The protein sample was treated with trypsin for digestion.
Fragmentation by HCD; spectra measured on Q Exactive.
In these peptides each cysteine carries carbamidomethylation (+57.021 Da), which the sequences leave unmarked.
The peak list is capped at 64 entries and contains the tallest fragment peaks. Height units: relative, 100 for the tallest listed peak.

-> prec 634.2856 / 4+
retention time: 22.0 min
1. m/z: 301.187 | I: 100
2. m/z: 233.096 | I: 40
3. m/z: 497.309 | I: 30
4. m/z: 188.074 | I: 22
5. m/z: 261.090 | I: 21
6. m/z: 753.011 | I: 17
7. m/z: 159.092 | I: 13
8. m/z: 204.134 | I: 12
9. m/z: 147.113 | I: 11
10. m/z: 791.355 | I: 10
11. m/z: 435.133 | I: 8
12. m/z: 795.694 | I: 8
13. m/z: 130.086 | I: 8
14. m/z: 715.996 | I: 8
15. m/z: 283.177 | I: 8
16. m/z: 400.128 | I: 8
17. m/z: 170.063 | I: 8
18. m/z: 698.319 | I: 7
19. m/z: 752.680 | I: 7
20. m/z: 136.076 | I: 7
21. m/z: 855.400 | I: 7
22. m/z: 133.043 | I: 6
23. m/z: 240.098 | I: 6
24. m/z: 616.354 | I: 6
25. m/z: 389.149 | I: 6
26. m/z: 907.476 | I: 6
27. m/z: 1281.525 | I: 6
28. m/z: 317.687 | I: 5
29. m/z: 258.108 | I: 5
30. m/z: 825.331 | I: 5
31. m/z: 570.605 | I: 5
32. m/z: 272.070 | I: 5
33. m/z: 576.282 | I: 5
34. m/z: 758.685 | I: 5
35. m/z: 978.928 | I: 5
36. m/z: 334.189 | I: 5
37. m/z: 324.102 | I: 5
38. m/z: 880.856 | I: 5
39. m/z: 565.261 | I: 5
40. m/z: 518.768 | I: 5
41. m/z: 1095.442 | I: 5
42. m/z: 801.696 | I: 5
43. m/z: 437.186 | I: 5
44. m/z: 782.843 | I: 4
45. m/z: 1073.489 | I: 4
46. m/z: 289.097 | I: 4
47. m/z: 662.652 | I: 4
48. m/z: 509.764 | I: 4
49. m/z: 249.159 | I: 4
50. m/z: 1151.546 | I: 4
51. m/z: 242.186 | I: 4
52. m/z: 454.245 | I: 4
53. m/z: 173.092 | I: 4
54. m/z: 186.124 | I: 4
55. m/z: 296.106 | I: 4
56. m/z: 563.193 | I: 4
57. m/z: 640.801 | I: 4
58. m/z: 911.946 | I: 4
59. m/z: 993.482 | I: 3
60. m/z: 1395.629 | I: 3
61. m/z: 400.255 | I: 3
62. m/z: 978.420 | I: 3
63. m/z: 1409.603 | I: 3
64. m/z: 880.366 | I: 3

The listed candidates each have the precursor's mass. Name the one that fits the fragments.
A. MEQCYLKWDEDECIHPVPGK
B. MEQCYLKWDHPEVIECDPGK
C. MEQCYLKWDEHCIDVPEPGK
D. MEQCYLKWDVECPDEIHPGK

The peptide is MEQCYLKWDEDECIHPVPGK (A). Per candidate, the matched b and y ions number 28 for A, 19 for B, 21 for C and 19 for D.

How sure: 99%
Identified fragments: 147.113 y1 +K | 204.134 y2 +G | 301.187 y3 +P | 400.255 y4 +V | 497.309 y5 +P | 249.159 y5++ | 317.687 y6++ +H | 907.476 y8 +CI | 454.245 y8++ | 518.768 y9++ +E | 1151.546 y10 +D | 576.282 y10++ | 640.801 y11++ +E | 1395.629 y12 +D | 698.319 y12++ | 791.355 y13++ +W | 855.400 y14++ +K | 570.605 y14+++ | 911.946 y15++ +L | 993.482 y16++ +Y | 662.652 y16+++ | 1073.489 y17++ +C | 715.996 y17+++ | 758.685 y18+++ +Q | 801.696 y19+++ +E | 261.090 b2 +ME | 389.149 b3 +Q | 825.331 b6 +CYL | 130.086 y1-NH3 | 186.124 y2-H2O | 283.177 y3-H2O | 509.764 y9-H2O++ | 782.843 y13-NH3++ | 233.096 a2 | 240.098 internal EQ-H2O | 242.186 internal LK | 258.108 internal EQ | 289.097 internal QC | 296.106 internal CY-CO | 324.102 internal CY | 334.189 internal HPV | 437.186 internal CYL | 133.043 immonium C(cam) | 136.076 immonium Y | 159.092 immonium W